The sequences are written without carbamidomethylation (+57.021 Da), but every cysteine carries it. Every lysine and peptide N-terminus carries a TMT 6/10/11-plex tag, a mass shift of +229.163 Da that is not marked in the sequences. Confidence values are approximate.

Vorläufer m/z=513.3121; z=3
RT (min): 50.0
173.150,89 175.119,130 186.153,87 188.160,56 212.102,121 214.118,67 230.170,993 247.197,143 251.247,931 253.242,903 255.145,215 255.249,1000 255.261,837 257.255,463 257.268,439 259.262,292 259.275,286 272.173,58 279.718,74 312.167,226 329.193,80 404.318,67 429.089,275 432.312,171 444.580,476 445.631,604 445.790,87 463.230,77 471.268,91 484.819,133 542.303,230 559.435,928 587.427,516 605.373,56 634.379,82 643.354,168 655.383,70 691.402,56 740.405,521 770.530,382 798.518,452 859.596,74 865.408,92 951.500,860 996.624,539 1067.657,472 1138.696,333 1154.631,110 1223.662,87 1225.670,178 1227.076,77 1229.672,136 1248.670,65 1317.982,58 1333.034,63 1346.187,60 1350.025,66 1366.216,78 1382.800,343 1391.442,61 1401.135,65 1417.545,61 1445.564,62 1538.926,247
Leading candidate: KPNPTAAAGPR (99%)
Mods: only the fixed ones; Molecular formula: C62[13C]8H118N18[15N]2O18; Precursor mass error: +0.2 ppm; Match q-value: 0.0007; Protein match: LIM domain and actin-binding protein 1-like (A0A3Q2G8V0); Specificity: one end was not made by the enzyme; Residues whose order the peaks leave open: P2-N3
Fragment matches:
- 230.17: intact tag
- 559.44: a1
- 951.50: y10
- 996.62: b5
- 740.41: y8
- 587.43: b1
- 1067.66: b6
- 798.52: b3
- 770.53: a3
- 1138.70: b7
- 542.30: y6
- 312.17: y3-NH3
- 255.15: y2-NH3
- 643.35: y7
- 175.12: y1
- 471.27: y5
- 329.19: y3
- 214.12: int AAA
- 272.17: y2
- 605.37: b8^2+

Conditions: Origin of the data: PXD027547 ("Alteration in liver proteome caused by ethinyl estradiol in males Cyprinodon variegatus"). The material is from Cyprinodon variegatus. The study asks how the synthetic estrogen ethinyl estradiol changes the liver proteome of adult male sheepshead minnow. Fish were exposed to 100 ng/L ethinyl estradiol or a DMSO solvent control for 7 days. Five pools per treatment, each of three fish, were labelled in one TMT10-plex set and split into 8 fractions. Recorded for this sample: run type: fraction series; material: liver; sex: male; TMT mix: 5 ethinyl estradiol 100 ng/L pools and 5 solvent control (DMSO) pools; time: 7 days exposure. Digest: trypsin. What were the spectra measured on? LTQ Orbitrap Elite.